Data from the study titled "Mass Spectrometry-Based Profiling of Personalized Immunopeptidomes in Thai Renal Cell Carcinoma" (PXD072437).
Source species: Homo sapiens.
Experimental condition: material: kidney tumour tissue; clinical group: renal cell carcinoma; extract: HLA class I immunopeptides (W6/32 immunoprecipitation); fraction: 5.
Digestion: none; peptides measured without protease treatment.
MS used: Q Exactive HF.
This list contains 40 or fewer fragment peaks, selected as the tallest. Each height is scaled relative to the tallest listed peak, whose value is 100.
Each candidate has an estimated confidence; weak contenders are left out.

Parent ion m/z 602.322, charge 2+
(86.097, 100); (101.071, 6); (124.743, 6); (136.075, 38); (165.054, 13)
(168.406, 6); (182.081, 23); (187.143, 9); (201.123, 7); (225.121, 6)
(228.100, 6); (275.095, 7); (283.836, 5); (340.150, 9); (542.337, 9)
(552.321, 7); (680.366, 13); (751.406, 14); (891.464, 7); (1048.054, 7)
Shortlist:
  (pyro)-QLDLAQRTLY [99%]
Modifications: cyclisation to pyroglutamate on the N-terminus | Formula: C54H86N14O17 | Explained intensity: 75% | Cleavages seen: 6 of 9 | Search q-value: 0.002 | Neutral mass: 1202.629 Da
Identified fragments:
(86.097, 100) Imm-L/I; (101.071, 6) Imm-Q; (124.743, 6) ?; (136.075, 38) Imm-Y; (165.054, 13) ?
(168.406, 6) ?; (182.081, 23) y(1); (187.143, 9) ?; (201.123, 7) ?; (225.121, 6) b(2)
(228.100, 6) ?; (275.095, 7) ?; (283.836, 5) ?; (340.150, 9) b(3); (542.337, 9) ?
(552.321, 7) y(4); (680.366, 13) y(5); (751.406, 14) y(6); (891.464, 7) b(8)-H2O; (1048.054, 7) ?